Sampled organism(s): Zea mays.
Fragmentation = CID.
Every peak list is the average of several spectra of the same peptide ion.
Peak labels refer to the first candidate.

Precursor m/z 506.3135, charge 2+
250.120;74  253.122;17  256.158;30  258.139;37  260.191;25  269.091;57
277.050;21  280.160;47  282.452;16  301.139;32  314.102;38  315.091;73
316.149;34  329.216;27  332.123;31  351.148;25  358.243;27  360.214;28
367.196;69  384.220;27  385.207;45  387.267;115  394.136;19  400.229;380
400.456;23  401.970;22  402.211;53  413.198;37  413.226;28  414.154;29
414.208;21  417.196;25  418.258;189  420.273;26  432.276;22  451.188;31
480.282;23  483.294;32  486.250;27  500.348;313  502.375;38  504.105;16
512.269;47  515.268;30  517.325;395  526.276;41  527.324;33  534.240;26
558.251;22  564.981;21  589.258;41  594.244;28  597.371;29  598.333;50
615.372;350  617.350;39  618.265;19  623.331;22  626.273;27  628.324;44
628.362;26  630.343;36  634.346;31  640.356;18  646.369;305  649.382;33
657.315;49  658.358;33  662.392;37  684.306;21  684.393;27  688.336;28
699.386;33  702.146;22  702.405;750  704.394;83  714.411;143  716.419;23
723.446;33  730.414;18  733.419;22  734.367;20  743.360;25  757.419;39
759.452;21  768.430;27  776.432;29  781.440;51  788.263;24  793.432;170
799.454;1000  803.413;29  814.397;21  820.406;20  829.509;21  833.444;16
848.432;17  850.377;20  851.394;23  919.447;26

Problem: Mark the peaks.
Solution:
| m/z | ion |
|---|---|
| 387.267 | y(3) |
| 500.348 | y(4) |
| 615.372 | y(5) |
| 702.405 | y(6) |
| 799.454 | y(7) |
| 400.229 | y(7)^2 |
| 512.269 | b(5) |
| 684.393 | y(6)-H2O |
| 781.440 | y(7)-H2O |
| 316.149 | int. SDI |
| 413.198 | int. PSDI |
| 526.276 | int. PSDII |
| 414.208 | int. PSDI+i |

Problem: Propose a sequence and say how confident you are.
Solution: LVPSDIIVR [almost certain]

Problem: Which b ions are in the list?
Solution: b5.

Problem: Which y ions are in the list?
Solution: y3, y4, y5, y6 and y7.

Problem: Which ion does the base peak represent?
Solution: m/z 799.454 is labelled y(7), which refers to the last 7 residues (PSDIIVR), charge 1+.

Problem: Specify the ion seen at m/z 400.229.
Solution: The peak at m/z 400.229 comes from y(7)^2, that is, the last 7 residues (PSDIIVR), charge 2+.